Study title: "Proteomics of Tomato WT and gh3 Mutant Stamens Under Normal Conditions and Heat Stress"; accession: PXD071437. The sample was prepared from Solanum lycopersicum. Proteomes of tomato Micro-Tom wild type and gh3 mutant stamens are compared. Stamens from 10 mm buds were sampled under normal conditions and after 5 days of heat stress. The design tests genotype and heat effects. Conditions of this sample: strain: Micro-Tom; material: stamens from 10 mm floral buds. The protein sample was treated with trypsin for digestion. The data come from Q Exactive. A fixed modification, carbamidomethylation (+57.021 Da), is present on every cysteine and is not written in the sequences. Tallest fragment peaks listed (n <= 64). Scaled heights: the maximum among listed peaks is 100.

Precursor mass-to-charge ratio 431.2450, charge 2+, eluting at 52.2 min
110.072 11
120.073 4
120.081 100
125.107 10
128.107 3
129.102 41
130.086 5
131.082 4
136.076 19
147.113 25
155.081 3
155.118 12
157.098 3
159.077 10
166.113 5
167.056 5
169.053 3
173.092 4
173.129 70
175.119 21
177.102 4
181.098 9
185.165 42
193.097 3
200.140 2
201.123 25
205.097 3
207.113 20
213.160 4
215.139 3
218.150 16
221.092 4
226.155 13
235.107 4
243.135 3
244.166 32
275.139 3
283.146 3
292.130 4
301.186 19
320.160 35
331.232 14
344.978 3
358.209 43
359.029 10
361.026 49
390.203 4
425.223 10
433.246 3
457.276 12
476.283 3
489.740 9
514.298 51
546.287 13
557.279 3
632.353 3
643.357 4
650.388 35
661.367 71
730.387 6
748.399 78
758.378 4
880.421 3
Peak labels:
* 147.113 = y(1) +K
* 244.166 = y(2) +P
* 301.186 = y(3) +G
* 358.209 = y(4) +G
* 457.276 = y(5) +V
* 514.298 = y(6) +G
* 661.367 = y(7) +F
* 748.399 = y(8) +S
* 201.123 = b(2) +LS
* 129.102 = y(1)-H2O
* 130.086 = y(1)-NH3
* 226.155 = y(2)-H2O
* 730.387 = y(8)-H2O
* 173.129 = a(2)
* 155.081 = int. GP
* 157.098 = int. GV
* 177.102 = int. FG-CO
* 205.097 = int. FG
* 207.113 = int. SF-CO
* 235.107 = int. SF
* 292.130 = int. SFG
* 120.081 = immonium F
Peptide call: LSFGVGGPK
Confidence: secure, 99%
PTMs: none; Theoretical neutral mass: 860.4756 Da; Intensity explained: 61%; Bond coverage: 8 of 8; Neutral mass: 860.475 Da; Order not shown by the fragments: none